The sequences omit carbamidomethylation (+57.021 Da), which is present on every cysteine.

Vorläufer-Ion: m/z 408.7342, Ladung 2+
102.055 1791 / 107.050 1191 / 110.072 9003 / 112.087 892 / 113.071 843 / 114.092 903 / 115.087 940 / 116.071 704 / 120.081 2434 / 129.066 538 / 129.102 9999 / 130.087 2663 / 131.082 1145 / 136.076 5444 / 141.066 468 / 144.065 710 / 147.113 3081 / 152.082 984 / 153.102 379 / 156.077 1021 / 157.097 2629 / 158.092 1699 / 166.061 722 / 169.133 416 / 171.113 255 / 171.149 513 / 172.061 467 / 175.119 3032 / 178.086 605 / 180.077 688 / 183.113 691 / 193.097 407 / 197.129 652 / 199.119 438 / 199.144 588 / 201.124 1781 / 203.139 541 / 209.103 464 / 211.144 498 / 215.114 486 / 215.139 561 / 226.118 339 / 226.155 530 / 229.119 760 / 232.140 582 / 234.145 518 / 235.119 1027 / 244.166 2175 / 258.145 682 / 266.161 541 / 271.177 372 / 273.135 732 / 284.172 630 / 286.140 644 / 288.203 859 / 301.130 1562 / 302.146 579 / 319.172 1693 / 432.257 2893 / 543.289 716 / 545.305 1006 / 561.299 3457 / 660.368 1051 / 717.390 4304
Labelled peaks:
129.102 → a2
717.390 → y7
561.299 → y5
175.119 → y1
432.257 → y4
157.097 → b2
102.055 → E immonium
158.092 → y1-NH3
319.172 → y3
660.368 → y6
112.087 → R-NH3 immonium
543.289 → y5-H2O
258.145 → LSG internal
286.140 → GVE internal
232.140 → y2
302.146 → y3-NH3
215.114 → y2-NH3
Putative IDs:
1. VGVELSGR | 99%
Elemental formula: C34H61N11O12; Share of listed intensity explained: 41%; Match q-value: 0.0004; Neutral mass: 815.454 Da; Residues whose order the peaks leave open: none

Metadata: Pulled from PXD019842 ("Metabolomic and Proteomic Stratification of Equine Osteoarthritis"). Biological source: Equus caballus. The sample: material: synovial fluid; extract: ProteoMiner depleted. The proteins were cleaved with trypsin. The mass spectrometer used for acquisition was Q Exactive.